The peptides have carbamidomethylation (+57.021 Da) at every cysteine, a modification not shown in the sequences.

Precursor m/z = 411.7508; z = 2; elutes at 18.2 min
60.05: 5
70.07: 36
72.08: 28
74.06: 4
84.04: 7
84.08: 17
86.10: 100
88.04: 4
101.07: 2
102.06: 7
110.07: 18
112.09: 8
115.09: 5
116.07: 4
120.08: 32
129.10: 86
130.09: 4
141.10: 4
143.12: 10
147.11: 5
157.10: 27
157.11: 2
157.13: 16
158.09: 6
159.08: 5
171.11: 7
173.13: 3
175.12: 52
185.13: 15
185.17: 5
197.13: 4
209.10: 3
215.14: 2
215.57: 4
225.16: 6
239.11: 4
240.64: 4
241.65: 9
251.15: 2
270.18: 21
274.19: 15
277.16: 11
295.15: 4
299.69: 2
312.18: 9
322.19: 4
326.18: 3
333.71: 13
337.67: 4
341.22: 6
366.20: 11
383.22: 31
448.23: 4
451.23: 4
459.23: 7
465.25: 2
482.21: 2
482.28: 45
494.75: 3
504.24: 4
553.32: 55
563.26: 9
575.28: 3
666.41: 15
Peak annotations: 86.10 [imm. L/I] | 129.10 [a2] | 553.32 [y5] | 175.12 [y1] | 482.28 [y4] | 383.22 [y3] | 72.08 [imm. V] | 157.10 [b2] | 270.18 [b3] | 110.07 [imm. H] | 157.13 [internal LA-CO] | 185.13 [internal LA] | 666.41 [y6] | 333.71 [y6++] | 277.16 [y5++] | 143.12 [internal AV-CO] | 241.65 [y4++] | 312.18 [y2] | 112.09 [imm. R-NH3] | 171.11 [internal AV] | 158.09 [y1-NH3] | 341.22 [b4] | 295.15 [y2-NH3] | 209.10 [internal AH] | 157.11 [y1-H2O] | 465.25 [y4-NH3]
Candidates, best first:
1) GVLAVAHR	confident
Modified residues: none; Elemental formula: C36H63N13O9; Theoretical neutral mass: 821.4872 Da; Bonds covered: 6 of 7; Protein: DUF501 domain-containing protein (FRAAL6231, Q0RCH0); Residues: 43-50; Precursor neutral mass: 821.487 Da; Stretches of unproven order: G1-V2
Likely also present: RYGADPADDVR (3+), giving 274.19 [y2] | 448.23 [b4] | 504.24 [y4] | 563.26 [b5] | 575.28 [y5]

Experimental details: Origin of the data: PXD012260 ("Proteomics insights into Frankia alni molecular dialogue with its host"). Organism of origin: Frankia alni ACN14a. Experimental condition: strain: ACN14a. Proteins were digested with trypsin. Acquired on Q Exactive.